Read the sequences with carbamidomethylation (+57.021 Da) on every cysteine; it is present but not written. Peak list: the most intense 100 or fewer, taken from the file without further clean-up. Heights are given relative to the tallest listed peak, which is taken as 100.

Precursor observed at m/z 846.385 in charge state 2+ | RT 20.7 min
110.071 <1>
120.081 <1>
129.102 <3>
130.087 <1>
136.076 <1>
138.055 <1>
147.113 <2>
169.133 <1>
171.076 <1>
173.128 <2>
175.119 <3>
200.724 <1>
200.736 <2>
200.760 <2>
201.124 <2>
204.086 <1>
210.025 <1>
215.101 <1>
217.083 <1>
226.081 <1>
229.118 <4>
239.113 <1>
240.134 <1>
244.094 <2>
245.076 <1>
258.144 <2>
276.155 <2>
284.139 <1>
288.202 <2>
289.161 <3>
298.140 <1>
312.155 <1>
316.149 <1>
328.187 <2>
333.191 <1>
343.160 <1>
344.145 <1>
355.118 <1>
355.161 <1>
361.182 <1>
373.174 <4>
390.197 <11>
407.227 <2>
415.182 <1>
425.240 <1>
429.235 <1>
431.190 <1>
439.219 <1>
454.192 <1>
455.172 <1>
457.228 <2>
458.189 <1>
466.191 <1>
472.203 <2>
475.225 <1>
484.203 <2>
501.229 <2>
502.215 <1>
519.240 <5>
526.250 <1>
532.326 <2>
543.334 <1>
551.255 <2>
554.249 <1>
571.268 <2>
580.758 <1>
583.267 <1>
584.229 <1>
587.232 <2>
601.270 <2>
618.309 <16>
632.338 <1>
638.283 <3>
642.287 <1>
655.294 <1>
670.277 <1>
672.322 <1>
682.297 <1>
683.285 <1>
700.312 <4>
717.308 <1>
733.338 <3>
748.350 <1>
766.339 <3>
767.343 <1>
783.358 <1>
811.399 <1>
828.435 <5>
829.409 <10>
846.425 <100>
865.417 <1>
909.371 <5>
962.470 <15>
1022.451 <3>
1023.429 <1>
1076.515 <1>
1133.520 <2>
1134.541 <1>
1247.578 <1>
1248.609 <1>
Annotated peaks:
m/z 175.119: y1 +R
m/z 361.182: y3 +GE
m/z 475.225: y4 +N
m/z 638.283: y5 +Y
m/z 766.339: y6 +Q
m/z 865.417: y7 +V
m/z 962.470: y8 +P
m/z 1076.515: y9 +N
m/z 1133.520: y10 +G
m/z 1247.578: y11 +N
m/z 201.124: b2 +SL
m/z 316.149: b3 +D
m/z 298.140: b3-18
m/z 173.128: a2
m/z 136.076: Imm-Y
m/z 767.343: y6 13C
Best hit: SLDENGNPVQYNGER - secure, 99%
Modified residues: none | Elemental formula: C69H106N22O28 | Calculated mass: 1690.7547 Da | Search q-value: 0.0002 | Residues whose order the peaks leave open: S1-L2, G13-E14

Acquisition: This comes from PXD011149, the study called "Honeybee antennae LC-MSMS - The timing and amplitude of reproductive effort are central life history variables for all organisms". Organism of origin: Apis mellifera. The study asks why honey bees selected for royal jelly production raise far more queens, focusing on sensory differences in nurse bees. Antennal proteomes of nurse bees from unselected Italian bees and royal jelly bees (3 colonies each) were compared by label-free quantification. The digesting enzyme was trypsin. Instrument for these spectra: Q Exactive.